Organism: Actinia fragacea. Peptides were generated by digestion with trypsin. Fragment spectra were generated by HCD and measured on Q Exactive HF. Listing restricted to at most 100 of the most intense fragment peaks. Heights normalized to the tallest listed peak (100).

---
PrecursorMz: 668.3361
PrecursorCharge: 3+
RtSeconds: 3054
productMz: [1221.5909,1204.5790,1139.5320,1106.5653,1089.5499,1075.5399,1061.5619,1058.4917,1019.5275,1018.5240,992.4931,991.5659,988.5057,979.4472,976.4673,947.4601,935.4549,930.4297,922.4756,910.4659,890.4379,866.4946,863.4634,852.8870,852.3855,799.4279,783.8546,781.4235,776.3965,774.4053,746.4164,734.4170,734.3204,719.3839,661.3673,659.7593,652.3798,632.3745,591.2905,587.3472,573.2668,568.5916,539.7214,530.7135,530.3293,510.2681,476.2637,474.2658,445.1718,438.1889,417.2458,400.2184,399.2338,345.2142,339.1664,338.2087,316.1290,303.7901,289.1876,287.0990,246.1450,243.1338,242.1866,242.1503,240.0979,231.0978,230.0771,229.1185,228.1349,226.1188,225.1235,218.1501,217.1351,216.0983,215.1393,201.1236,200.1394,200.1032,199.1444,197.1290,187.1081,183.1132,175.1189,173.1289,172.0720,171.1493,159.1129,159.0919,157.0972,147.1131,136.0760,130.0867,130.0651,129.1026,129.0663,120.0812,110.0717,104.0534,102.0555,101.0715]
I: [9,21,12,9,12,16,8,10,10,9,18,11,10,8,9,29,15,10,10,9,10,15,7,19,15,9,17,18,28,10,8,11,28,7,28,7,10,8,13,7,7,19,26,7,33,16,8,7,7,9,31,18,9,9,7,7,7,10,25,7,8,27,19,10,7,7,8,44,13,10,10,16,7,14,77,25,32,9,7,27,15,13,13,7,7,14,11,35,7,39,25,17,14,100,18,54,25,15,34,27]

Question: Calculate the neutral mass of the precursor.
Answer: Result 2001.986 Da; calc: (m/z − 1.00728) × 3.

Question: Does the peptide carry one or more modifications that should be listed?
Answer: Modifications to report: none.

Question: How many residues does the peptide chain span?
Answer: 17 residues.

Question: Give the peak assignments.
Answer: 147.1131 [y1 +K], 218.1501 [y2 +A], 289.1876 [y3 +A], 417.2458 [y4 +Q], 530.3293 [y5 +I], 661.3673 [y6 +M], 776.3965 [y7 +D], 890.4379 [y8 +N], 947.4601 [y9 +G], 243.1338 [b2 +EI], 799.4279 [b6], 400.2184 [b6 2+], 129.1026 [y1-H2O], 130.0867 [y1-NH3], 200.1394 [y2-H2O], 201.1236 [y2-NH3], 399.2338 [y4-H2O], 930.4297 [y9-NH3], 1058.4917 [y10-NH3], 225.1235 [b2-H2O], 338.2087 [b3-H2O], 652.3798 [b5-H2O], 781.4235 [b6-H2O], 910.4659 [b7-H2O], 102.0555 [a1], 215.1393 [a2], 287.0990 [internal GND], 445.1718 [internal WEE], 573.2668 [internal KWEE], 101.0715 [imm(Q)], 104.0534 [imm(M)], 159.0919 [imm(W)]

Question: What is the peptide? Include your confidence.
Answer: EILKWEEQGNDMIQAAK
Probability correct: 0.99
Alternatives: nothing close

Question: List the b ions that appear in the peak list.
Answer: b2 and b6.

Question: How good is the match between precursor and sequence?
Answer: The calculated m/z equals 668.3349; accordingly, the error equals +1.7 ppm.

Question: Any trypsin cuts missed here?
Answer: The count is 1, after K4.